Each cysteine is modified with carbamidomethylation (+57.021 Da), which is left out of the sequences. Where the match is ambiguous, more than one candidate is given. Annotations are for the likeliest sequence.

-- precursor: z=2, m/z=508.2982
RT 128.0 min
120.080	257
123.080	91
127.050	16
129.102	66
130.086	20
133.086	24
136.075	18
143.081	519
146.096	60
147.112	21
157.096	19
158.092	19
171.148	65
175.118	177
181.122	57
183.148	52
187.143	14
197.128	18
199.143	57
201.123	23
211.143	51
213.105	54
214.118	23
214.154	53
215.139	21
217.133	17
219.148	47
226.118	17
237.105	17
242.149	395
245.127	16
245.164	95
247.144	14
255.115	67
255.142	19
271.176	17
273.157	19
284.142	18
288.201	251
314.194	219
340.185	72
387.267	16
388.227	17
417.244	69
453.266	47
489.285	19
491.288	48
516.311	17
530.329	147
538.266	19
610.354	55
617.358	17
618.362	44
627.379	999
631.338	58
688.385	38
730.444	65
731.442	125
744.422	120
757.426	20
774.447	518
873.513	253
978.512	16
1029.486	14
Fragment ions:
y1 175.12
y2 288.20
y3 417.24
y4 530.33
y5 627.38
y5++ 314.19
y6 774.45
y7 873.51
b1 143.08
b2 242.15
y1-NH3 158.09
y2-NH3 271.18
y5-NH3 610.35
y6-NH3 757.43
a2 214.15
internal-PL-CO 183.15
internal-PL 211.14
internal-FP-CO 217.13
internal-VF-CO 219.15
internal-FP 245.13
internal-VF 247.14
internal-PLE 340.19
internal-PLEL 453.27
imm. F 120.08
Peptide call: (+43.01)-VVFPLELR 99%
Modified residues: carbamylation on the N-terminus | Molecular formula: C48H78N12O12 | Calculated monoisotopic mass: 1014.5862 Da | Cleavages seen: 7 of 7 | Precursor neutral mass: 1014.582 Da

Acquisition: Species sampled: Homo sapiens. Sample conditions: run type: fraction series; strain: HEK293; material: cells; dose: 1 mg peptide; fraction: 01. The sample was digested using trypsin. Fragmentation by HCD.